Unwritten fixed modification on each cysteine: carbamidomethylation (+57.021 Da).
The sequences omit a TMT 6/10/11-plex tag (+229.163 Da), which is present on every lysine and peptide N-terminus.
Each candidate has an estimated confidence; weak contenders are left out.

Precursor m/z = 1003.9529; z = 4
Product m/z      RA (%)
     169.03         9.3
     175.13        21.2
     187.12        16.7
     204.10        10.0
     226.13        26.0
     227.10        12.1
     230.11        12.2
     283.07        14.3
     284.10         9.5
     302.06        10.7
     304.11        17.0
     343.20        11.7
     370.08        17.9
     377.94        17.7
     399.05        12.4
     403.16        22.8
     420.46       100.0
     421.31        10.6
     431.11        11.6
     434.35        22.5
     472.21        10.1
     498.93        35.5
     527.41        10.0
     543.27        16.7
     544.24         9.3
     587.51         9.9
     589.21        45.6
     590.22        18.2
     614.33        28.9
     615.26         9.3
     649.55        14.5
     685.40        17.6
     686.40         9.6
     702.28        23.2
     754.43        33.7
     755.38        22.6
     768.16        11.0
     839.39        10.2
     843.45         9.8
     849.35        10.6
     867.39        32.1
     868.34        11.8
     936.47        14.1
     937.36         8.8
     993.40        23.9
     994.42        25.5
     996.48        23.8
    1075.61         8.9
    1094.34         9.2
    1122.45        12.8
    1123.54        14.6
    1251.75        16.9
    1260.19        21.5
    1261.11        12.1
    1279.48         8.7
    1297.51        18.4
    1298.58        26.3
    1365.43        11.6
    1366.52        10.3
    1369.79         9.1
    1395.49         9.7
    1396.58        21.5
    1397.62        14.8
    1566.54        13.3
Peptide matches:
1. LEAAAS[+79.9663]IEGEDVPQGSPEGDGQGGSGGEEGSFIWVER, firm, 99%
Monoisotopic mass: 4011.7850 Da | Source protein: Paralemmin-3 (PALM3, A6NDB9) | Position in protein: 310-346 | Organism: Homo sapiens | Measured neutral mass: 4011.782 Da | Residues the ladder does not order: S6-E8, G9-D11, P13-S16, P17-Q22, G23-E29
Fragment matches:
175.13 → y1
304.11 → y2
343.20 → b1
403.16 → y3
472.21 → b2
498.93 → b8-H3PO4++
543.27 → b3
589.21 → y4
590.22 → y4 iso1
614.33 → b4
615.26 → b4 iso1
685.40 → b5
686.40 → b5 iso1
702.28 → y5
754.43 → b6-H3PO4
849.35 → y6
867.39 → b7-H3PO4
868.34 → b7-H3PO4 iso1
936.47 → y7
937.36 → y7 iso1
993.40 → y8
996.48 → b8-H3PO4 or b18-H3PO4++
1075.61 → y21++
1094.34 → b8
1122.45 → y9 or b20-H2O++
1123.54 → a9
1260.19 → y25++
1297.51 → b11-H3PO4
1395.49 → b11
1396.58 → b12-H3PO4
1397.62 → b12-H3PO4 iso1
1566.54 → y15

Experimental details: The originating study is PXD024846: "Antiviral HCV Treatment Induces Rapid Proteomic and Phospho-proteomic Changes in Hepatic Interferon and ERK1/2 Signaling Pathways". Material from Homo sapiens was analysed. Recorded for this sample: material: liver biopsy; clinical group: chronic hepatitis C virus infection; treatment: before and after direct-acting antiviral therapy mixed in TMT plex. Run on Orbitrap Fusion. Fragment tolerance: 0.5 m/z.